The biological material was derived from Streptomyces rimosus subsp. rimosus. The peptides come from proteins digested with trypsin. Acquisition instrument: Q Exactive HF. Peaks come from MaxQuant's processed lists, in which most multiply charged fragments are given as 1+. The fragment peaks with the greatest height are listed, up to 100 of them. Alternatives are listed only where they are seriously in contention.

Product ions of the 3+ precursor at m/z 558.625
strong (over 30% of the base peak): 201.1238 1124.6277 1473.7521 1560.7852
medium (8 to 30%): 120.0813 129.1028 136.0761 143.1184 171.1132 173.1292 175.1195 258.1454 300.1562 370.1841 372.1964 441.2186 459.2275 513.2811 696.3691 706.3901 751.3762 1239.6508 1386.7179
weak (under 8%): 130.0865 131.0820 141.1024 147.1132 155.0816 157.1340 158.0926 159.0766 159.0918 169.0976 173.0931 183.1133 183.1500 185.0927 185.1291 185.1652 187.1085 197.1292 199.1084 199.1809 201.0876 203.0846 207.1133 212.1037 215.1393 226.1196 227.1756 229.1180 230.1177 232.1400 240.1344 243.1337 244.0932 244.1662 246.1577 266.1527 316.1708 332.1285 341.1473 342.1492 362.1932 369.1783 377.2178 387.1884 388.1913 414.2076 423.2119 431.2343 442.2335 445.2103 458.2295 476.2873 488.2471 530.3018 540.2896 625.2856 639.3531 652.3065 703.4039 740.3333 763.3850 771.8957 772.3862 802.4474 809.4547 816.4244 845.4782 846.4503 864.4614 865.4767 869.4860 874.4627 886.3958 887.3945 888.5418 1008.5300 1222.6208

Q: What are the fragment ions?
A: y1 = 175.12; y2 = 232.14; y6 = 706.39; y8++ = 513.28; y9 = 1124.63; y10 = 1239.65; y11 = 1386.72; y12 = 1473.75; y13 = 1560.79; b2 = 201.12; y1-NH3 = 158.09; y8-NH3 = 1008.53; y10-NH3 = 1222.62; y13-H2O++ = 771.90; y13-NH3++ = 772.39; b2-H2O = 183.11; a2 = 173.13; int(PT-CO) = 171.11; int(TL-H2O) = 197.13; int(PT) = 199.11; int(TL) = 215.14; Imm-F = 120.08; Imm-Y = 136.08

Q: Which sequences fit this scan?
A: ISSFDVYRPTLYGR 0.99

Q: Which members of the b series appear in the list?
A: b2.

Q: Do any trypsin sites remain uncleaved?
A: No, none.

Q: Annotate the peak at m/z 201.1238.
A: The identity of the m/z 201.1238 peak is b2: the first 2 residues (IS), charge 1+.

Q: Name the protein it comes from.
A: Murein DD-endopeptidase MepH (mepH, A0ABY3Z6I6), residues 293 to 306.